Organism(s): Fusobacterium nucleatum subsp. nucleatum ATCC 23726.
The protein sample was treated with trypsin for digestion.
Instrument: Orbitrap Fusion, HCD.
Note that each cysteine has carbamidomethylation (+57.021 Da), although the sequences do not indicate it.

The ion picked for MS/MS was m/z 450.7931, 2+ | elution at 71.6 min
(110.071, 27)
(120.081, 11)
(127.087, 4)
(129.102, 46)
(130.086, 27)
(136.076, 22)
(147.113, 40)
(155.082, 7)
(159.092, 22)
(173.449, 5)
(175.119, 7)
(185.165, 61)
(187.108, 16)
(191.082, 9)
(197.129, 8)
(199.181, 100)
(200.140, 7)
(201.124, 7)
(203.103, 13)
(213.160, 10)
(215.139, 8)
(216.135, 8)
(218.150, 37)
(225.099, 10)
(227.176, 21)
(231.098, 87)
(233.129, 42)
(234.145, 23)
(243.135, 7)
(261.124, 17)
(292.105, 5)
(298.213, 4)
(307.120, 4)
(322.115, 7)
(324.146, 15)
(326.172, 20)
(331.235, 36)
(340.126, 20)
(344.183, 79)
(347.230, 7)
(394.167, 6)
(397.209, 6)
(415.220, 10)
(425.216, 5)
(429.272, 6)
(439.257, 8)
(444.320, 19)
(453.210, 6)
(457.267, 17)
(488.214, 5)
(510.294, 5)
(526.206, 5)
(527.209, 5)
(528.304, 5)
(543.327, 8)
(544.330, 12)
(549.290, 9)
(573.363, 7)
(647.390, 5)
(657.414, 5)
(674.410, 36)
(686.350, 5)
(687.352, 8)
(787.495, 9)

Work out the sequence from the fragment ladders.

From precursor m/z 450.7931 and charge 2+, the neutral mass comes to 899.572 Da.

y ions, from the C-terminus, starting at water plus a proton (19.018):
y1 147.113: +128.095 = K
y2 218.150: +71.037 = A
y3 331.235: +113.085 = L/I
y4 444.320: +113.085 = L/I
y5 573.363: +129.043 = E
y6 674.410: +101.047 = T
y7 787.495: +113.085 = L/I
From the last y ion to the whole peptide (MH+): 113.08 = L/I

b fragments, read from the N-terminus, starting with one proton (1.007):
b2 227.176: +226.169 = a mass that would fit L/I + L/I
b4 457.267: +230.091 = a gap that may be E + T, or M + V (this step gives no order)

Spectrum assigned to IITEILAK (calc. 899.569 Da). Note that the steps do not separate L from I.

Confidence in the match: high, 99%
Annotated peaks:
199.181: a2
344.183: internal ITE
129.102: y1-18
147.113: y1
218.150: y2
331.235: y3
674.410: y6
130.086: y1-17
227.176: b2
326.172: internal ITE-18
444.320: y4
457.267: b4
787.495: y7
439.257: b4-18
573.363: y5
200.140: y2-18
201.124: y2-17
429.272: a4
298.213: internal ILA